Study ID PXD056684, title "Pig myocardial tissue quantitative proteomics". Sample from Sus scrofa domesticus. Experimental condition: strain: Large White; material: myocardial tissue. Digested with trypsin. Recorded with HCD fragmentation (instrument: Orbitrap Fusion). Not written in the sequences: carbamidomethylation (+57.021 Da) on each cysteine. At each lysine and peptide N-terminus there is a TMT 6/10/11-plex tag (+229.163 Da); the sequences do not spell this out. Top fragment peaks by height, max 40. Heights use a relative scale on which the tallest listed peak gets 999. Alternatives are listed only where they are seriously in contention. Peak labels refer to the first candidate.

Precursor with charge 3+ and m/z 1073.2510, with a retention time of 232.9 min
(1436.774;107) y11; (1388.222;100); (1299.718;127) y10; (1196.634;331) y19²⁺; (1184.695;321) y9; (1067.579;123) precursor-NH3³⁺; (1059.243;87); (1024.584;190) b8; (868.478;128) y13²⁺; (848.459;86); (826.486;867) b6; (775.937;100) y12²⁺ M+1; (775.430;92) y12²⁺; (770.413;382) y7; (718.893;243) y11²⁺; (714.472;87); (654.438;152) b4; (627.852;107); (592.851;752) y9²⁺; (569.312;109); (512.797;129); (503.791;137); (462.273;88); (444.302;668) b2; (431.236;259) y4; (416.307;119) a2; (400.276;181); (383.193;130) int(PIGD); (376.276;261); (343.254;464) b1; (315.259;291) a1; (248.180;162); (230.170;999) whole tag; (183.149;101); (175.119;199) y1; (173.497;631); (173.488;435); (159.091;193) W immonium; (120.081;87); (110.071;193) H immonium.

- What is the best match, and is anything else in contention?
  * LTPIGDPTMVVEWLHDGKPLEAANR: 99%